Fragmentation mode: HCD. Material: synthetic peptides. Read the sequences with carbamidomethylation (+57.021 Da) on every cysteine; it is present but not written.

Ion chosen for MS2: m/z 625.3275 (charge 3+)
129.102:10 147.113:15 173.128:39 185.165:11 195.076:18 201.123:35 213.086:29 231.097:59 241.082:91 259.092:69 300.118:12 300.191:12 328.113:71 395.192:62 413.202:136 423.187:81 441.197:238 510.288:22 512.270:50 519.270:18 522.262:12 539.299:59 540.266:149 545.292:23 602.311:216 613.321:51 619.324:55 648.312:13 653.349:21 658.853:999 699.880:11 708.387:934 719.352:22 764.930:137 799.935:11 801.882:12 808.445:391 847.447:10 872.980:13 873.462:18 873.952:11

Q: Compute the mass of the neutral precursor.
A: That works out to 1872.961 Da: (m/z − 1.00728) × 3.

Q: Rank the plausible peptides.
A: EESLVINLEKAEWWK [0.99]

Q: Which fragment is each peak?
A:
* 147.11 = y1
* 519.27 = y3
* 648.31 = y4
* 719.35 = y5
* 847.45 = y6
* 545.29 = y8^2+
* 602.31 = y9^2+
* 658.85 = y10^2+
* 708.39 = y11^2+
* 764.93 = y12^2+
* 510.29 = y12^3+
* 808.45 = y13^2+
* 539.30 = y13^3+
* 259.09 = b2
* 129.10 = y1-18
* 699.88 = y11-17^2+
* 799.94 = y13-17^2+
* 241.08 = b2-18
* 328.11 = b3-18
* 441.20 = b4-18
* 540.27 = b5-18
* 653.35 = b6-18
* 231.10 = a2
* 619.32 = precursor-18^3+
* 173.13 = int. SL-28
* 201.12 = int. SL
* 300.19 = int. SLV